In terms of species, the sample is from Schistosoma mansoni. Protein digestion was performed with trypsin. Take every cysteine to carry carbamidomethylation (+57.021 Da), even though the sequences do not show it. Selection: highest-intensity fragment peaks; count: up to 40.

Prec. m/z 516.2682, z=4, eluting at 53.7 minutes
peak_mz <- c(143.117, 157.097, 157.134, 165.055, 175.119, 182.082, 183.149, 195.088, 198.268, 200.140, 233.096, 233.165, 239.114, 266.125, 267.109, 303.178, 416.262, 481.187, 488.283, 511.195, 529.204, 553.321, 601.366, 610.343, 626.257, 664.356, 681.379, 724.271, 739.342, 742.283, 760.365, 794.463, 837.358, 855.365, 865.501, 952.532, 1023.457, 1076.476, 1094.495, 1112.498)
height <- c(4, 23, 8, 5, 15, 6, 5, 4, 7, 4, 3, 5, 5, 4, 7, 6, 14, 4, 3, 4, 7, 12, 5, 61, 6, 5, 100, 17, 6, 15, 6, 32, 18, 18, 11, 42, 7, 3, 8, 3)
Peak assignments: 175.119 [y1] | 303.178 [y2] | 416.262 [y3] | 553.321 [y4] | 610.343 [y5] | 681.379 [y6] | 794.463 [y7] | 865.501 [y8] | 952.532 [y9] | 157.097 [b2] | 664.356 [y6-NH3] | 195.088 [int. GH] | 233.096 [int. MT] | 239.114 [int. TH] | 266.125 [int. AGH] | 267.109 [int. HE]
What it could be:
1. GVEMTHENLVSAIAGHLQR - very strong, 99%
Modifications: none; Monoisotopic mass: 2061.0426 Da; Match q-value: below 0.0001; Protein match: long-chain-fatty-acid--CoA ligase (A0A3Q0KJU6); Residues: 317-335; Taxon: Schistosoma mansoni